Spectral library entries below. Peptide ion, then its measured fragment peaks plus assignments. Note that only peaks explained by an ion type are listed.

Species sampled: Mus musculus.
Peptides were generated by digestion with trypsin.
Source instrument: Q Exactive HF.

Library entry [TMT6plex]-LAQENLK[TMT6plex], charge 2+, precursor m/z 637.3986
230.170 100 tag ion
315.259 8 a1
343.254 9 b1
376.276 23 y1
414.291 5 b2
489.359 3 y2
542.350 4 b3
603.403 3 y3
671.393 5 b4
732.445 2 y4
785.435 5 b5
860.502 2 y5
931.541 4 y6
Chance of being right: 99%

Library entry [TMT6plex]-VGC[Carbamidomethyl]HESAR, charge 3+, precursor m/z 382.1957
133.043 12 C(cam) immonium
158.093 21 y1-NH3
175.119 54 y1
229.130 11 y2-NH3
230.170 100 tag ion
300.149 4 y5 2+
301.244 13 a1
316.161 4 y3-NH3
329.239 22 b1
333.188 33 y3
386.260 31 b2
444.220 16 y4-H2O
445.205 4 y4-NH3
462.231 29 y4
518.297 41 a3
546.292 24 b3
Chance of being right: 99%

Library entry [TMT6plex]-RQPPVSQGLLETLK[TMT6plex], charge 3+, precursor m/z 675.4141
230.170 77 tag ion
354.722 8 b4 2+
376.276 100 y1
386.272 7 b1
489.360 16 y2
497.304 14 b2-NH3
511.801 13 b7 2+
514.330 5 b2
540.312 30 b8 2+
590.408 17 y3
596.858 6 b9 2+
701.439 5 y4-H2O
719.451 14 y4
790.477 6 b5-NH3
832.535 11 y5
1051.619 5 a8
1079.616 7 b8
Chance of being right: 99%

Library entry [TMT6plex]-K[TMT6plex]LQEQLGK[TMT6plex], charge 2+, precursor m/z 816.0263
230.170 100 tag ion
376.276 18 y1
433.297 18 y2
543.339 5 b5 2+
546.382 9 y3
559.433 10 a1
587.428 33 b1
657.414 2 y4-NH3
672.517 6 a2
674.439 9 y4
700.513 11 b2
800.577 4 a3
803.483 9 y5
807.514 4 precursor-NH3 2+
828.571 13 b3
914.514 2 y6-NH3
929.618 6 a4
931.543 10 y6
957.613 15 b4
1044.626 10 y7
1057.679 2 a5
1085.672 15 b5
1170.763 5 a6
1198.757 8 b6
1255.778 4 b7
Chance of being right: 99%

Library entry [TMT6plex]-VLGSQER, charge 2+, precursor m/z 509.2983
157.109 2 y1-H2O
158.093 14 y1-NH3
175.119 47 y1
230.170 100 tag ion
287.135 3 y2-NH3
301.244 12 a1
329.239 16 b1
442.323 9 b2
471.350 6 a3
499.344 11 b3
558.381 5 a4
568.366 4 b4-H2O
576.275 6 y5
586.376 9 b4
689.358 10 y6
714.435 5 b5
Chance of being right: 99%